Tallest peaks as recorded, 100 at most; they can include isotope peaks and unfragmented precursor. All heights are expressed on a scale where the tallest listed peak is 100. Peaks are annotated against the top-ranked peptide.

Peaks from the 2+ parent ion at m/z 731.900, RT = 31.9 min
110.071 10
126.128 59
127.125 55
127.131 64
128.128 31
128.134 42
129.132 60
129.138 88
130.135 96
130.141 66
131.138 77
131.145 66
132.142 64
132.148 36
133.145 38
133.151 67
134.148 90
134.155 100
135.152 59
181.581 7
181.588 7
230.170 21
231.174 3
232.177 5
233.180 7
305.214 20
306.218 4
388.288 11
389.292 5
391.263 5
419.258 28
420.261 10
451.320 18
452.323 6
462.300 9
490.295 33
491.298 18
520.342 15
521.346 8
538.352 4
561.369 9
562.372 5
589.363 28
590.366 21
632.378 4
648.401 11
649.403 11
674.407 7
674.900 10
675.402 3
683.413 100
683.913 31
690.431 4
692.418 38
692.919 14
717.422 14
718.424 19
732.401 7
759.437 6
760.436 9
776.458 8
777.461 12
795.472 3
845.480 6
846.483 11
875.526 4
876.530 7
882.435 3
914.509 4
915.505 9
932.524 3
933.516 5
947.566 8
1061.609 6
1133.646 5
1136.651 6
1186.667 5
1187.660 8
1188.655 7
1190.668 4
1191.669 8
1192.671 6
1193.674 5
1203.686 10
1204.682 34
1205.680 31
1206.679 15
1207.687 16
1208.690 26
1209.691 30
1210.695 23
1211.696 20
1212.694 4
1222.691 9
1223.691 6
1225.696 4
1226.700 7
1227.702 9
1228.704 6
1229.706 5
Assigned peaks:
| m/z | ion |
|---|---|
| 451.320 | y(1) +K(tmtpro) |
| 419.258 | b(1) +(tmtpro)-N |
| 490.295 | b(2) +A |
| 589.363 | b(3) +V |
| 717.422 | b(4) +Q |
| 845.480 | b(5) +Q |
| 520.342 | y(2)-H3PO4 |
| 648.401 | y(3)-H3PO4 |
| 776.458 | y(4)-H3PO4 |
| 875.526 | y(5)-H3PO4 |
| 914.509 | b(6)-H3PO4 |
| 391.263 | a(1) |
| 462.300 | a(2) |
| 561.369 | a(3) |
| 305.214 | whole tag |
| 126.128 | reporter |
| 127.125 | reporter |
| 127.131 | reporter |
| 128.128 | reporter |
| 128.134 | reporter |
| 129.132 | reporter |
| 129.138 | reporter |
| 130.135 | reporter |
| 130.141 | reporter |
| 131.138 | reporter |
| 131.145 | reporter |
| 132.142 | reporter |
| 132.148 | reporter |
| 133.145 | reporter |
| 133.151 | reporter |
| 134.148 | reporter |
| 134.155 | reporter |
| 135.152 | reporter |
| 306.218 | whole tag iso1 |
| 420.261 | b(1) iso1 |
| 452.323 | y(1) iso1 |
| 491.298 | b(2) iso1 |
| 521.346 | y(2)-H3PO4 iso1 |
| 562.372 | a(3) iso1 |
| 590.366 | b(3) iso1 |
First choice: (tmtpro)-NAVQQS(ph)K(tmtpro)
Probability correct: 0.99
Modified residues: a TMTpro tag on the N-terminus, phosphorylation on S6 and a TMTpro tag on K7 | Monoisotopic mass: 1461.7838 Da | Intensity explained: 67% | Cleavages seen: 6 of 6 | Protein match: Acyl-CoA synthetase (PF3D7_0731600, Q8I6Z1) | Protein positions: 769-775 | Measured neutral mass: 1461.785 Da | Order not shown by the fragments: none

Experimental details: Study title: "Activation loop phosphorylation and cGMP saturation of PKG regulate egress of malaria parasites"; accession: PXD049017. In terms of species, the sample is from Plasmodium falciparum 3D7. The study examines how stimulation loop phosphorylation (T695) and cGMP binding regulate the Plasmodium falciparum cGMP-dependent protein kinase PKG during egress. Schizonts from a PKG-GFP control line and rapamycin-treated T695A and T695E mutant lines were synchronised with compound 2, released for 15 minutes, and profiled by TMTpro 18-plex phosphoproteomics. All conditions are mixed in each run. Conditions of this sample: strain: 3D7; material: schizonts; treatment: compound 2 for 2 h then washout for 15 min; extract: phosphopeptides (SMOAC TiO2 and Fe-NTA), high pH reversed-phase fraction; tmt mix: PKG-GFP control, pkg T695A and pkg T695E lines (rapamycin treated), 3 biological x 2 technical replicates; fraction: 4. enzyme=trypsin. MS instrument: Orbitrap Eclipse | fragmentation: HCD.